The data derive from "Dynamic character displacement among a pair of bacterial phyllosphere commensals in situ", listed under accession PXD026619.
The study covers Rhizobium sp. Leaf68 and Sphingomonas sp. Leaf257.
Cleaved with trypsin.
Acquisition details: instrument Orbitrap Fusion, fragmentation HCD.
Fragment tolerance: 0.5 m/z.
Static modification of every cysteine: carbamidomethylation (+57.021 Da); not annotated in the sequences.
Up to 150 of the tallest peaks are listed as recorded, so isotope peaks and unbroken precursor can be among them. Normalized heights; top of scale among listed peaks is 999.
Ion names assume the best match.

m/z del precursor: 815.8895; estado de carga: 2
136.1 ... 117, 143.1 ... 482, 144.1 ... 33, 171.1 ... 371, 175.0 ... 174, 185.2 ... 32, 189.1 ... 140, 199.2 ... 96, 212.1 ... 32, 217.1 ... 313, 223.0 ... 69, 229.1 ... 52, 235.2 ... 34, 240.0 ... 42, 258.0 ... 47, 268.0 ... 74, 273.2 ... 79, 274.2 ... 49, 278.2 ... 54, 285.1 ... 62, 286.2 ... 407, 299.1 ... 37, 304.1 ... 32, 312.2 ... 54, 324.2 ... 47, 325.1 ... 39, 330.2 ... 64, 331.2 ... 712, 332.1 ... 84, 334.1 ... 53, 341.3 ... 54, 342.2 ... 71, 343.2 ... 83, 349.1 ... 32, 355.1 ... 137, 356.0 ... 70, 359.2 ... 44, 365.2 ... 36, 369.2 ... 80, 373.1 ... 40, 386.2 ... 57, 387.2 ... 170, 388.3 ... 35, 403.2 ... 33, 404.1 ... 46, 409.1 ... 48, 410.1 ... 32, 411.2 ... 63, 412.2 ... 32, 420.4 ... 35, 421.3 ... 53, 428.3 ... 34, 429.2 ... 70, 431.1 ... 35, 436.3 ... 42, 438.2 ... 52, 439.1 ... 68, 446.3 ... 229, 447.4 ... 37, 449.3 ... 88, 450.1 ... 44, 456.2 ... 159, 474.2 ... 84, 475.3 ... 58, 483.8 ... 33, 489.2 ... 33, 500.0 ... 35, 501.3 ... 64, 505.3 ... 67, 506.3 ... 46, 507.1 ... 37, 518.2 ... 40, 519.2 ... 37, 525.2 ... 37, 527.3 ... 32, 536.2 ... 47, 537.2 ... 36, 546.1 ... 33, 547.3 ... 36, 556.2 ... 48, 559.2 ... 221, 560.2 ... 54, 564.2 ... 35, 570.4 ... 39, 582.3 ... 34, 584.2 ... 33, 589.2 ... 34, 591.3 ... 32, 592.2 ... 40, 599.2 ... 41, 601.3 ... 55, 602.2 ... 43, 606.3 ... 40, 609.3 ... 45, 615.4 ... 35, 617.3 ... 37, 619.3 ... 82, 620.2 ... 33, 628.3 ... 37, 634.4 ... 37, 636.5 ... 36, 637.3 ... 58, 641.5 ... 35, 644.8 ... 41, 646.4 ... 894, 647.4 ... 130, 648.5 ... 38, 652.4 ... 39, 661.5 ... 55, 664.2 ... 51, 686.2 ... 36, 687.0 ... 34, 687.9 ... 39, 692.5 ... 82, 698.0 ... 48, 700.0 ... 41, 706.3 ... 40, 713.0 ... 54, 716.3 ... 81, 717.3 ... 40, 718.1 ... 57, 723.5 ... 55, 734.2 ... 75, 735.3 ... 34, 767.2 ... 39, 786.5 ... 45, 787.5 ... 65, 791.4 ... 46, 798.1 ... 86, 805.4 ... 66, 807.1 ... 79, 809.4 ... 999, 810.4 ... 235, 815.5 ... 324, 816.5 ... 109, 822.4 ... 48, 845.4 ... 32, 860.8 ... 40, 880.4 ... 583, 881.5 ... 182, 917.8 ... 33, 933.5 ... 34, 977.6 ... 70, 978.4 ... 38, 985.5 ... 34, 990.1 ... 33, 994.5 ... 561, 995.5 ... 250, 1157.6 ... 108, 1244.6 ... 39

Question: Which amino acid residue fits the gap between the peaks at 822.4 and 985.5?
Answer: Gap of 163.1 observed, consistent with residue mass 163.1 for tyrosine (Y).

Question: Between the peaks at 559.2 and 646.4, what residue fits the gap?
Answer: That is a gap of 87.2, so it matches serine (S) (residue mass 87.0).

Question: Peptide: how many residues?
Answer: Peptide length = 15 residues.

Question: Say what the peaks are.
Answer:
y1: 175.0
y3: 331.2
y4: 446.3
y5: 559.2
y6: 646.4
y7: 809.4
y8: 880.4
y9: 994.5
y10: 1157.6
y11: 1244.6
b2: 171.1
b3: 286.2
b4: 387.2
b5: 474.2
b6: 637.3
b8: 822.4
b9: 985.5
y4-NH3: 429.2
y6-H2O: 628.3
y7-H2O: 791.4
b4-H2O: 369.2
b5-H2O: 456.2
b6-H2O: 619.3
a2: 143.1
a4: 359.2
a6: 609.3
imm. Y: 136.1
b4 isotope: 388.3
y4 isotope: 447.4
y5 isotope: 560.2
b6-H2O isotope: 620.2
y6 isotope: 647.4
y7 isotope: 810.4
y8 isotope: 881.5
y9 isotope: 995.5

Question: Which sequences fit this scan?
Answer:
- GLDTSYNAYSLDGVR, confident, 99%

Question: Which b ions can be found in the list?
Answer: b2, b3, b4, b5, b6, b8 and b9.

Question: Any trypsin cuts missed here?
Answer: There are none.